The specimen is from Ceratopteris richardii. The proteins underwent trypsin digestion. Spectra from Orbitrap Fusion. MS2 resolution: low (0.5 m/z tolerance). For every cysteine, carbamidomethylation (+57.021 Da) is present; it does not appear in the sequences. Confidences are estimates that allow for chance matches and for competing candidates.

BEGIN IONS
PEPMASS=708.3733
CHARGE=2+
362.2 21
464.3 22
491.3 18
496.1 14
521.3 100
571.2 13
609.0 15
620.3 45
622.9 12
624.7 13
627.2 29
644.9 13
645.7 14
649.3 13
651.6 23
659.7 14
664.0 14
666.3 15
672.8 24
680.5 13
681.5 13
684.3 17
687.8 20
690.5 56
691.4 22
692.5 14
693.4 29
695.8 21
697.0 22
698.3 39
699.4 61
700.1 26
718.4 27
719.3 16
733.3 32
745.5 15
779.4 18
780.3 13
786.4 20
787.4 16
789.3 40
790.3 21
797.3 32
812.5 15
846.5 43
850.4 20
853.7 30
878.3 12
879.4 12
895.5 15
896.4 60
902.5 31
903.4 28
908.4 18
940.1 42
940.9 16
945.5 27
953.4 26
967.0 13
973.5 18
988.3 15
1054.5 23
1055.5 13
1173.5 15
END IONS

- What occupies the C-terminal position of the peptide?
  Lysine [K].

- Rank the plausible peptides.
  ELAEALANLESQK (confidence 99%)

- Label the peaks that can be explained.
  699.4: prec-H2O²⁺, 789.3: y7, 698.3: b7, 902.5: y8, 627.2: b6, 718.4: y6, 1054.5: b10, 362.2: y3, 790.3: y7 13C, 908.4: b9-NH3, 973.5: y9, 491.3: y4, 719.3: y6 13C, 1173.5: y11, 812.5: b8, 496.1: b5-H2O, 1055.5: b10 13C